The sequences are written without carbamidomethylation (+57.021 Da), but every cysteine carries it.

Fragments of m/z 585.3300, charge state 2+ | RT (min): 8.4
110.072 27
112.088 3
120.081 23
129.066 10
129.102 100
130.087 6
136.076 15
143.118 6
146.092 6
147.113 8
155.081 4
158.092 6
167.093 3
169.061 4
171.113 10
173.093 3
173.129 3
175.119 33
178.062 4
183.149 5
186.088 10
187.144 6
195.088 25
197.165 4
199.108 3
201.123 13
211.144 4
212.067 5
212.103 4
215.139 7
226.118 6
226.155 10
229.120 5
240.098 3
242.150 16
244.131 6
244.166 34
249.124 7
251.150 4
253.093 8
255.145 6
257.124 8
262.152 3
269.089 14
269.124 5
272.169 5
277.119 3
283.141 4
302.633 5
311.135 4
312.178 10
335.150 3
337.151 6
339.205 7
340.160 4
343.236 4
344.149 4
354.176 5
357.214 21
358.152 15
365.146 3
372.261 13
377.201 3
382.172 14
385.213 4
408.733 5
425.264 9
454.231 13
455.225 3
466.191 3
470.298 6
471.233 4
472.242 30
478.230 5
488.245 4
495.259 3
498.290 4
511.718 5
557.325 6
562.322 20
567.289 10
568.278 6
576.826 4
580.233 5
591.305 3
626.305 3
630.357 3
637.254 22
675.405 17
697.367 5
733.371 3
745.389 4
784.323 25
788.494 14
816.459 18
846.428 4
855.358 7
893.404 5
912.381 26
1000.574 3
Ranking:
1. D(-18.01)NGLLLHIHR (0.90)
Formula: C52H84N18O13
Bond coverage: 8 of 9
Residues whose order the peaks leave open: D1-N2
Peak labels:
110.072	imm. H
112.088	imm. R-NH3
158.092	y1-NH3
175.119	y1
212.067	b2
269.089	b3
312.178	y2
354.176	a4
365.146	b4-NH3
382.172	b4
425.264	y3
478.230	b5-NH3
495.259	b5
562.322	y4
576.826	precursor-NH3^2
675.405	y5
745.389	b7
788.494	y6

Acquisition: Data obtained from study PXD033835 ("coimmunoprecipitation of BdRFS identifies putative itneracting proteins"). Sample species: Brachypodium distachyon. Recorded for this sample: material: leaf; health: healthy; extract: co-immunoprecipitation eluate, in-gel trypsin digest. Digestion protease: trypsin. These are HCD spectra acquired on Q Exactive HF.